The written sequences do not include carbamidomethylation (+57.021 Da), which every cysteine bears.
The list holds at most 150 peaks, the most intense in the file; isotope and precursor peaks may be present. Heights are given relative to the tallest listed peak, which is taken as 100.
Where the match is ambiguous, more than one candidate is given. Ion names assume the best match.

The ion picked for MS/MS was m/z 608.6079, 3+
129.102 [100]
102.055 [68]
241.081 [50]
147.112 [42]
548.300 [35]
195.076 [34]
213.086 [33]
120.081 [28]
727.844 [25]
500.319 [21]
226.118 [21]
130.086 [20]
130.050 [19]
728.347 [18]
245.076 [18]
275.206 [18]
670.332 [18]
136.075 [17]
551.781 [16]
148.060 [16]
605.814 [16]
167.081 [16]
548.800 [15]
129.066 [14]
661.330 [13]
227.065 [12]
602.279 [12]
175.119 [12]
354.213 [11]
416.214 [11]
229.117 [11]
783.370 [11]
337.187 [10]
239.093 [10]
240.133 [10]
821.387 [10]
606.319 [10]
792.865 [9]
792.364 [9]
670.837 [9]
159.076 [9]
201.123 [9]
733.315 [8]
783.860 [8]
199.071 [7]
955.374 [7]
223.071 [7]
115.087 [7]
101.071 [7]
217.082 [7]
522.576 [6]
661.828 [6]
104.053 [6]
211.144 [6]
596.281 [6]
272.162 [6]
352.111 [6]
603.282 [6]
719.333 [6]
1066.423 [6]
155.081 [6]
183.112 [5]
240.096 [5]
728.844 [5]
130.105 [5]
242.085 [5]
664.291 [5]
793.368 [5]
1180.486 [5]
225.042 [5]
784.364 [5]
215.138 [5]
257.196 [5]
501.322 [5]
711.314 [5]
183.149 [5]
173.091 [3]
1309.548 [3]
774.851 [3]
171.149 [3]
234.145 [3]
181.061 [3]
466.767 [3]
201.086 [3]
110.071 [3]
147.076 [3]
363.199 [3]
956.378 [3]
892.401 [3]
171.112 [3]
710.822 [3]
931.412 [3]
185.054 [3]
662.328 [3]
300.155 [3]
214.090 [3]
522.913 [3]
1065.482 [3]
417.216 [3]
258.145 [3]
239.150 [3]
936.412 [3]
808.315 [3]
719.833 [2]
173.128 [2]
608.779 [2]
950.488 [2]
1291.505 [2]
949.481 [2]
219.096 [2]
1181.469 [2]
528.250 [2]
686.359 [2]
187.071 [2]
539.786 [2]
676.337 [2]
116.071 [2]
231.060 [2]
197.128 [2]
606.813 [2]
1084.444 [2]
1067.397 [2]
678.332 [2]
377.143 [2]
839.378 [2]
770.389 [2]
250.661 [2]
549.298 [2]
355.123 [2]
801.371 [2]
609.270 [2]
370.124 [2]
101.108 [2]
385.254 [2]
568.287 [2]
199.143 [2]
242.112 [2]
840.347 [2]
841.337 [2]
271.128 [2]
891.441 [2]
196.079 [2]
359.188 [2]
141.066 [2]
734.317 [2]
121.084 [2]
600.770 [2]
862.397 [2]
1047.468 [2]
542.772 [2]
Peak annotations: [(147.11, "y1"), (275.21, "y2"), (500.32, "y4"), (250.66, "y4^2"), (466.77, "y7^2"), (548.30, "y8^2"), (605.81, "y9^2"), (670.33, "y10^2"), (727.84, "y11^2"), (792.36, "y12^2"), (241.08, "b2"), (370.12, "b3"), (129.10, "y1-H2O"), (130.09, "y1-NH3"), (257.20, "y2-H2O"), (385.25, "y3-H2O"), (539.79, "y8-NH3^2"), (661.33, "y10-H2O^2"), (719.33, "y11-NH3^2"), (783.37, "y12-H2O^2"), (783.86, "y12-NH3^2"), (223.07, "b2-H2O"), (352.11, "b3-H2O"), (213.09, "a2"), (354.21, "int. PQK"), (596.28, "int. YREF"), (101.07, "imm. Q"), (101.11, "imm. K"), (102.06, "imm. E"), (120.08, "imm. F"), (136.08, "imm. Y"), (121.08, "imm. F iso1"), (130.11, "y1-H2O iso1"), (214.09, "a2 iso1"), (242.09, "b2 iso1"), (501.32, "y4 iso1"), (548.80, "y8^2 iso1"), (549.30, "y8^2 iso2"), (606.32, "y9^2 iso1"), (661.83, "y10-H2O^2 iso1"), (662.33, "y10-H2O^2 iso2"), (670.84, "y10^2 iso1"), (719.83, "y11-NH3^2 iso1"), (728.35, "y11^2 iso1"), (728.84, "y11^2 iso2"), (784.36, "y12-NH3^2 iso1"), (792.87, "y12^2 iso1"), (793.37, "y12^2 iso2")]
Candidates: {"[Gln->pyro-Glu]-QEEDEDYREFPQKK": 0.99}
Modified residues: cyclisation to pyroglutamate on the N-terminus | Theoretical neutral mass: 1822.8010 Da | Bond coverage: 9 of 13 | Protein match: Zinc finger protein 512 (ZNF512, Q96ME7) | Residues: 107-120 | Organism: Homo sapiens | Precursor neutral mass: 1822.802 Da | Residues the ladder does not order: Q1-E2, R8-F10, P11-Q12

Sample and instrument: Taxon: Homo sapiens. Brain homogenized in SDS buffer, ultracentrifuged; pellet solubilized in formic acid; reduced, alkylated, trypsin digested; ERLIC (amine column) fractionation into ~26 fractions; nano C18 LC on Q Exactive, data-dependent HCD top10. Sample details: run type: fraction series; material: post-mortem brain tissue; clinical group: dementia; fraction: ERLIC fraction 14. Proteolysis was carried out with trypsin. Precursor fragmentation: HCD.